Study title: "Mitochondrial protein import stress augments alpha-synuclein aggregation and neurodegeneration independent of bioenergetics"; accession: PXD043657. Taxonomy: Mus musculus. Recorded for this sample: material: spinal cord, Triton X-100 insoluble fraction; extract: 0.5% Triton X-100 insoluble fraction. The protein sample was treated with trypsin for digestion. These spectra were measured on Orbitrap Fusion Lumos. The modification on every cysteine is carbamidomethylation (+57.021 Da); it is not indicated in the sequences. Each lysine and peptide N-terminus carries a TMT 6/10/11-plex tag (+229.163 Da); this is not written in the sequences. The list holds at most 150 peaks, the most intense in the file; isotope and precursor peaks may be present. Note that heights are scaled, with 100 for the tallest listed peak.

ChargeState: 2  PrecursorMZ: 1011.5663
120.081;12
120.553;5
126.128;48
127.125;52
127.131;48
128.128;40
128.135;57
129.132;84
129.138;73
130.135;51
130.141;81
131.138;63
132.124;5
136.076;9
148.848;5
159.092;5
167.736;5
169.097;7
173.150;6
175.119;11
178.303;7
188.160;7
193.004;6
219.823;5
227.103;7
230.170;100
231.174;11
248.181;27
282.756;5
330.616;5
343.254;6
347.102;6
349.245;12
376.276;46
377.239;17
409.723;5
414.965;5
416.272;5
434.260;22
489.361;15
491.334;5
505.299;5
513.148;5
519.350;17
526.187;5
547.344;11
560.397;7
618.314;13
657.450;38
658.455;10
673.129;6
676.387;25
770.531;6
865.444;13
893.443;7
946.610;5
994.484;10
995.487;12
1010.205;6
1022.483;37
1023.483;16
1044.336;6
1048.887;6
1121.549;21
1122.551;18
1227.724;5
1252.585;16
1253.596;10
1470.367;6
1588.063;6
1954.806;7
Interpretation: FGLEGCEVMIPALK
ID confidence: 99%
Close rivals: nothing close
Mods: only the fixed ones | Monoisotopic mass: 2021.1095 Da | Error: +4.2 ppm | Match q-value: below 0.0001 | Species: Mus musculus | Neutral mass: 2021.118 Da | Order not shown by the fragments: G5-C6
Peak assignments: y1 376.276 | y2 489.361 | y3 560.397 | y4 657.450 | y5 770.531 | b1 377.239 | b2 434.260 | b3 547.344 | b4 676.387 | b6 893.443 | b7 1022.483 | b8 1121.549 | b9 1252.585 | a1 349.245 | a3 519.350 | a6 865.444 | a7 994.484 | internal PA 169.097 | internal EGC 347.102 | imm F 120.081 | intact tag 230.170 | reporter 126.128 | reporter 127.125 | reporter 127.131 | reporter 128.128 | reporter 128.135 | reporter 129.132 | reporter 129.138 | reporter 130.135 | reporter 130.141 | reporter 131.138 | intact tag 13C 231.174 | y4 13C 658.455 | a7 13C 995.487 | b7 13C 1023.483 | b8 13C 1122.551 | b9 13C 1253.596